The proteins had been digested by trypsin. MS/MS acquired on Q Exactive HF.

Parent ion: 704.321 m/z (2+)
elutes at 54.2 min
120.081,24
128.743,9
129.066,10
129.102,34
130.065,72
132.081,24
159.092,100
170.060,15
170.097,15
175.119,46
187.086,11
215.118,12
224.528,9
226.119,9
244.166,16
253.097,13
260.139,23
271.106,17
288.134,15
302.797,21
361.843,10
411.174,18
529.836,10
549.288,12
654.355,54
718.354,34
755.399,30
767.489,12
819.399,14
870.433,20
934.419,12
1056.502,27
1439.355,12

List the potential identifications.
WTWDTPAM[+15.9949]IDR
Estimated probability: 99%

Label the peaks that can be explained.
ion	m/z
imm(W)	159.092
y6-CH4SO	654.355
y1	175.119
y6	718.354
y7-CH4SO	755.399
y9-CH4SO	1056.502
a2	260.139
y8-CH4SO	870.433
b2	288.134
y7	819.399
y8	934.419

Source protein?
chitinase (CNMCM8927_000900, A0AAN5YJ33, Aspergillus lentulus), residues 378 to 388 (shared; other genes: 2).